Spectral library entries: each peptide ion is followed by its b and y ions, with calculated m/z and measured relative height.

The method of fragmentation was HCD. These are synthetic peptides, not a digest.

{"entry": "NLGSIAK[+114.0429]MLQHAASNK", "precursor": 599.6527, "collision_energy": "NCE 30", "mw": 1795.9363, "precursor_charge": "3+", "mz_array": [147.113, 228.134, 261.156, 285.156, 348.188, 372.188, 419.225, 485.272, 490.262, 500.256, 621.325, 627.321, 656.843, 713.385, 755.379, 756.901, 768.901, 785.412, 841.954, 868.464, 999.504, 1241.642], "intensity_array": [1800, 1899, 500, 200, 600, 600, 600, 200, 600, 300, 1100, 800, 2500, 1600, 600, 1700, 300, 9999, 1000, 600, 800, 300], "annotation": ["y(1)", "b(2)", "y(2)", "b(3)", "y(3)", "b(4)", "y(4)", "b(5)", "y(5)", "y(9)^2+", "y(10)^2+", "y(6)", "y(11)^2+", "y(12)^2+", "y(7)", "y(13)^2+", "b(14)^2+", "y(14)^2+", "y(15)^2+", "y(8)", "y(9)", "y(10)"]}

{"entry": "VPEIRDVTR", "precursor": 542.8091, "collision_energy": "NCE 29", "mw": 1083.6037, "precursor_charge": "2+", "mz_array": [175.119, 197.128, 276.167, 326.171, 375.235, 380.227, 444.749, 490.262, 493.275, 595.356, 710.383, 809.452, 910.499], "intensity_array": [3999, 300, 300, 300, 4899, 9999, 700, 1000, 3999, 300, 4399, 200, 1899], "annotation": ["y(1)", "b(2)", "y(2)", "b(3)", "y(3)", "y(6)^2+", "y(7)^2+", "y(4)", "y(8)^2+", "b(5)", "b(6)", "b(7)", "b(8)"]}

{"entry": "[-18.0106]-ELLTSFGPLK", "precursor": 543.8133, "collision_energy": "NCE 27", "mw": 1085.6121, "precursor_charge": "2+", "mz_array": [147.113, 225.123, 338.207, 357.250, 375.213, 414.271, 431.755, 439.255, 561.340, 648.372, 673.356, 749.419, 862.503], "intensity_array": [1999, 400, 2900, 900, 1000, 3601, 1300, 4099, 3899, 9999, 600, 9101, 600], "annotation": ["y(1)", "b(2)", "b(3)", "y(3)", "y(7)^2+", "y(4)", "y(8)^2+", "b(4)", "y(5)", "y(6)", "b(6)", "y(7)", "y(8)"]}

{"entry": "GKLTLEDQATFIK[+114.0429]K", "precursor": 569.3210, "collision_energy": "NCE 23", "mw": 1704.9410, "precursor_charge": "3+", "mz_array": [147.113, 186.124, 251.671, 299.208, 321.695, 325.205, 375.729, 379.208, 389.251, 400.255, 411.248, 443.237, 475.277, 478.756, 502.335, 513.340, 529.280, 532.790, 597.312, 602.814, 642.382, 649.403, 653.854, 704.378, 750.451, 757.409, 760.920, 780.425, 821.488, 824.967, 885.468, 956.505, 1057.552, 1064.573, 1204.621], "intensity_array": [1400, 3999, 200, 1000, 200, 1999, 4899, 600, 3999, 1400, 1500, 2700, 700, 3300, 7699, 1500, 3100, 900, 700, 700, 1500, 9999, 1000, 1300, 8900, 1999, 2400, 700, 3100, 200, 2199, 2500, 1000, 200, 300], "annotation": ["y(1)", "b(2)", "y(3)^2+", "b(3)", "b(6)^2+", "y(4)^2+", "y(5)^2+", "b(7)^2+", "y(2)", "b(4)", "y(6)^2+", "b(8)^2+", "y(7)^2+", "b(9)^2+", "y(3)", "b(5)", "b(10)^2+", "y(8)^2+", "y(9)^2+", "b(11)^2+", "b(6)", "y(4)", "y(10)^2+", "y(11)^2+", "y(5)", "b(7)", "y(12)^2+", "b(13)^2+", "y(6)", "y(13)^2+", "b(8)", "b(9)", "b(10)", "y(8)", "b(11)"]}

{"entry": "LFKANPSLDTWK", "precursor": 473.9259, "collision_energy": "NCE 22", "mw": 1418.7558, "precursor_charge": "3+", "mz_array": [147.113, 261.160, 287.671, 331.679, 333.192, 336.197, 379.713, 423.721, 434.240, 436.255, 460.292, 493.769, 549.267, 574.335, 580.309, 653.843, 662.351, 749.383, 758.420, 846.436, 960.479, 1031.516], "intensity_array": [400, 900, 200, 500, 300, 1400, 2700, 5200, 1300, 300, 300, 300, 4799, 3000, 4699, 9999, 7597, 1500, 1000, 1000, 100, 400], "annotation": ["y(1)", "b(2)", "b(5)^2+", "y(5)^2+", "y(2)", "b(6)^2+", "b(7)^2+", "y(7)^2+", "y(3)", "b(8)^2+", "b(4)", "b(9)^2+", "y(4)", "b(5)", "y(10)^2+", "y(11)^2+", "y(5)", "y(6)", "b(7)", "y(7)", "y(8)", "y(9)"]}